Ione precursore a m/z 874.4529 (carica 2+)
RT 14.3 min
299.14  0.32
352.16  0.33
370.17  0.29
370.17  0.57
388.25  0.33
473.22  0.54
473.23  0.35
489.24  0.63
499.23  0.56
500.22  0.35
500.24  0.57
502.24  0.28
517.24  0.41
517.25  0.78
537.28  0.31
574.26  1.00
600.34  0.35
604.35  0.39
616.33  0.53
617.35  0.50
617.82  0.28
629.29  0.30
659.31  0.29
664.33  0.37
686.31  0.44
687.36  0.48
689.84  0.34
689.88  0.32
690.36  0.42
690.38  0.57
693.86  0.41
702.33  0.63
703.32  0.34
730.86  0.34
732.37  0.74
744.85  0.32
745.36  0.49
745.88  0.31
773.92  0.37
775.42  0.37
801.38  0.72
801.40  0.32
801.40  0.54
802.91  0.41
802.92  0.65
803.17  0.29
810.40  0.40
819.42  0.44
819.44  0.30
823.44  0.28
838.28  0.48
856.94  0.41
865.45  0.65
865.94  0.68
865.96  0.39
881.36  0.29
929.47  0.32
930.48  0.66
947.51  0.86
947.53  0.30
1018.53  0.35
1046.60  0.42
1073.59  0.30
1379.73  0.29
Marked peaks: b4 = 299.14; b5-H2O = 352.16; b5 = 370.17; y3 = 388.25; int(KSQE) = 473.23; a6 = 489.24; b6-H2O = 499.23; b6 = 517.24; b7 = 574.26; y11^2 = 616.33; y12^2 = 689.88; b8 = 702.33; b15^2 = 744.85; b15^2 13C = 745.36; y14^2 = 773.92; b9 = 801.40; y7-H2O = 801.40; y7 = 819.42; precursor-H2O^2 = 865.45; precursor-NH3^2 = 865.94; b10 = 929.47; y8-NH3 = 930.48; y8 = 947.51; y9 = 1046.60
Peptide matches:
1) SGGPAFGQVKSQESQIK | 0.99
Modified residues: none
Backbone bonds with an ion: 10 of 16
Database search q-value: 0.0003
Measured neutral mass: 1746.891 Da
Order not shown by the fragments: S1-G3, S11-S14, I16-K17

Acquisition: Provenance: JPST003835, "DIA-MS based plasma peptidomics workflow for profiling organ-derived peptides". Material from Mus musculus was analysed. Conditions of this sample: material: muscle; extract: endogenous peptide extract. Protease treatment was omitted before the peptides were measured. The measurements were made on timsTOF HT.